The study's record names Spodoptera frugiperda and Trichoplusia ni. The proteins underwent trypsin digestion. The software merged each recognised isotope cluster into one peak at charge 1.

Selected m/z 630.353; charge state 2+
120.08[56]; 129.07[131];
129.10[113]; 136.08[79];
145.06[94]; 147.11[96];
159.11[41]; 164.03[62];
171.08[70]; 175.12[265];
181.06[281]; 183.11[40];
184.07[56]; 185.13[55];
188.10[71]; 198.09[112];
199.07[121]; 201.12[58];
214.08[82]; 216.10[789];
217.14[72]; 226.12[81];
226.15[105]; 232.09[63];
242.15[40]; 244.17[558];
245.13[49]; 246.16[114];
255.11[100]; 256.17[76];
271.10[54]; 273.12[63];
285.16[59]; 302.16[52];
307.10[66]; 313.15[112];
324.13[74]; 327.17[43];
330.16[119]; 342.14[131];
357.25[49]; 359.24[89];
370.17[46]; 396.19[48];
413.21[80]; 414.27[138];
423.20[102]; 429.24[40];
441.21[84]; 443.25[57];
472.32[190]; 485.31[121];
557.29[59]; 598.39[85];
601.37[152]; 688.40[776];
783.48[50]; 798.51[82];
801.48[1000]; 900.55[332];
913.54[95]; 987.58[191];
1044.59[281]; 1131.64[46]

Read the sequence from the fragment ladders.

Given a precursor m/z of 630.353 and a charge of 2+, the neutral mass equals 1258.691 Da.

y series from the C-terminal end, starting value H2O + H+ (19.018):
y1 175.12: +156.10 = R
y2 246.16: +71.04 = A
y3 359.24: +113.08 = L/I
y4 472.32: +113.08 = L/I
y5 601.37: +129.05 = E
y6 688.40: +87.03 = S
y7 801.48: +113.08 = L/I
y8 900.55: +99.07 = V
y9 987.58: +87.03 = S
y11 1131.64: +144.06 = possibly G + S (order not shown)
Whole peptide (MH+) minus the last y ion: 128.06 = possibly Q, or A + G (order not shown)

b fragments, read from the N-terminus, starting with one proton (1.007):
b? 129.07: +128.06 = possibly Q, or A + G (order not shown)
b? 216.10: +87.03 = S
b? 273.12: +57.02 = G

The steps fix <128.06>SGSVLSELLAR, where a mass stands for residues that they leave open. Leu and Ile weigh the same, so both are written L.

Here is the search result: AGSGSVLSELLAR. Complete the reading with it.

- AG: calculated 128.059, observed 128.06
Its calculated mass is 1258.688 Da, and the precursor gives 1258.691.

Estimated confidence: very strong
Assigned peaks: [(129.07, "b2"), (145.06, "int. GS"), (175.12, "y1"), (183.11, "int. LS-H2O"), (185.13, "int. LA"), (188.10, "a3"), (198.09, "b3-H2O"), (201.12, "int. LS"), (214.08, "int. SGS-H2O"), (216.10, "b3"), (232.09, "int. SGS"), (246.16, "y2"), (255.11, "b4-H2O"), (273.12, "b4"), (330.16, "int. LSE"), (342.14, "b5-H2O"), (359.24, "y3"), (429.24, "int. VLSE"), (441.21, "b6-H2O"), (443.25, "int. LSEL"), (472.32, "y4"), (601.37, "y5"), (688.40, "y6"), (783.48, "y7-H2O"), (801.48, "y7"), (900.55, "y8"), (987.58, "y9"), (1131.64, "y11")]